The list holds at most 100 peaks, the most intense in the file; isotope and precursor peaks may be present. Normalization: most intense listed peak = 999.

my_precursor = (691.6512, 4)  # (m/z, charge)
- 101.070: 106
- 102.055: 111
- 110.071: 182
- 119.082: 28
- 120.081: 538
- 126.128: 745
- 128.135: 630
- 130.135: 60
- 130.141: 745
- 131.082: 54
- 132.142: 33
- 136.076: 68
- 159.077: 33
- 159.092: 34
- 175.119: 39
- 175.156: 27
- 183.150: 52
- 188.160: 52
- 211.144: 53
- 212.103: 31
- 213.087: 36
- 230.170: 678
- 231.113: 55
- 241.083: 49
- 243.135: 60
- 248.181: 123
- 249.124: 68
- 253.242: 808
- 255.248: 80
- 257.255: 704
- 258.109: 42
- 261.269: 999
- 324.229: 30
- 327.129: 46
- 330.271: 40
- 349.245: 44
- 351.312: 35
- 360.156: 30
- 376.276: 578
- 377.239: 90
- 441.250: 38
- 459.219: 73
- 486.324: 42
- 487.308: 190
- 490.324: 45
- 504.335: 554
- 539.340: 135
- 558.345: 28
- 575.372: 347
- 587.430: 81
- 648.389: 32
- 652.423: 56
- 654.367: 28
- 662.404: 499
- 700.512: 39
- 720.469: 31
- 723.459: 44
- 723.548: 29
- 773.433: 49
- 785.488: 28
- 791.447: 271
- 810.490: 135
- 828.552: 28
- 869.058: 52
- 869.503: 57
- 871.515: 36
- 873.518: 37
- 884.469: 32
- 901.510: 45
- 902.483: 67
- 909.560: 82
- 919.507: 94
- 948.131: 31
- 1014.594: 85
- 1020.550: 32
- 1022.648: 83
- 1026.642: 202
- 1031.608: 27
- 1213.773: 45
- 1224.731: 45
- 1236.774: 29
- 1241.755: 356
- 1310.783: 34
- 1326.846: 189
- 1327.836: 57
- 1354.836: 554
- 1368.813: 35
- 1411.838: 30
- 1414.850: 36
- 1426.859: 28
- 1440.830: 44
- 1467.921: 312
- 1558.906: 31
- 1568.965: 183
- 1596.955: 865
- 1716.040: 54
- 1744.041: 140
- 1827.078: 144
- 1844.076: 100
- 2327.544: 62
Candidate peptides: {"[+229.1629]-FISANRLPLIIEFTQESAQK[+229.1629]": "99%"}
Backbone bonds with an ion: 15 of 19
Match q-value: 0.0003
Measured neutral mass: 2762.576 Da
Order taken from the database: S3-A4, N5-L7, P8-L9
What each peak is:
* 101.07 = imm(Q)
* 102.06 = imm(E)
* 120.08 = imm(F)
* 126.13 = tag reporter
* 128.14 = tag reporter
* 130.14 = tag reporter
* 130.14 = tag reporter
* 131.08 = internal SA-28
* 159.08 = internal SA
* 183.15 = internal LP-28
* 211.14 = internal LP
* 230.17 = tag ion
* 231.11 = internal FT-18
* 243.14 = internal IE
* 249.12 = internal FT
* 258.11 = internal QE
* 324.23 = internal LPL
* 349.25 = a1
* 376.28 = y1
* 377.24 = b1
* 486.32 = y2-18
* 487.31 = y2-17
* 490.32 = b2
* 504.34 = y2
* 558.35 = y3-17
* 575.37 = y3
* 648.39 = b4
* 662.40 = y4
* 773.43 = y5-18
* 791.45 = y5
* 901.51 = b6-17
* 902.48 = y6-17
* 919.51 = y6
* 1014.59 = b7-17
* 1020.55 = y7
* 1031.61 = b7
* 1224.73 = b9-17
* 1241.76 = b9
* 1326.85 = a10
* 1354.84 = b10
* 1467.92 = b11
* 1568.97 = a12
* 1596.96 = b12
* 1716.04 = a13
* 1744.04 = b13
* 1827.08 = b14-18

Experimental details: Sample origin: Mytilus galloprovincialis. Sample details: run type: fraction series; material: gills; mixed conditions: control, solvent control (acetone) and TDCPP 10 µg/L at 7 and 28 days; extract: high pH reversed-phase peptide fraction; fraction: fraction 8. Proteins were cut into peptides with trypsin. Source instrument: LTQ Orbitrap Elite.